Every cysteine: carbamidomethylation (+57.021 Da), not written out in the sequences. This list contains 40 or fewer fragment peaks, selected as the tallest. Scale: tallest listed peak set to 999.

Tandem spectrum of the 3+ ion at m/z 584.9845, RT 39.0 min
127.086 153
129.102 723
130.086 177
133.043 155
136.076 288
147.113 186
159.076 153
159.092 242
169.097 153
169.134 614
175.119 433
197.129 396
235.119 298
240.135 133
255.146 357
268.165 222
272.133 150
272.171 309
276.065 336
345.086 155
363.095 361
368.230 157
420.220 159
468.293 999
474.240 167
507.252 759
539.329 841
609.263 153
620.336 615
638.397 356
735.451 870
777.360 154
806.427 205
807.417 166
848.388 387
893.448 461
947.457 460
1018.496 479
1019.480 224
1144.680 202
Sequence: ASSEPHPAAVAPVAPVPR (confidence 0.99)
PTMs: none; Monoisotopic mass: 1751.9319 Da; Bond coverage: 11 of 17; Precursor neutral mass: 1751.932 Da; Residues the ladder does not order: A1-S2, S3-H6, P7-A8, P15-V16
Peak identities: b2 (159.08); internal-PA (169.10); internal-PV-28 (169.13); y1 (175.12); internal-PV (197.13); internal-PH (235.12); internal-PAA (240.14); y2-17 (255.15); internal-VAP (268.17); y2 (272.17); y7^2+ (368.23); y4 (468.29); y5 (539.33); b6 (609.26); y6 (638.40); y7 (735.45); b8 (777.36); b9 (848.39); b10 (947.46); b11 (1018.50); y12 (1144.68)

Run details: The material is from Dreissena polymorpha. Peptides were produced with trypsin as the protease. For these measurements the instrument was Q Exactive HF.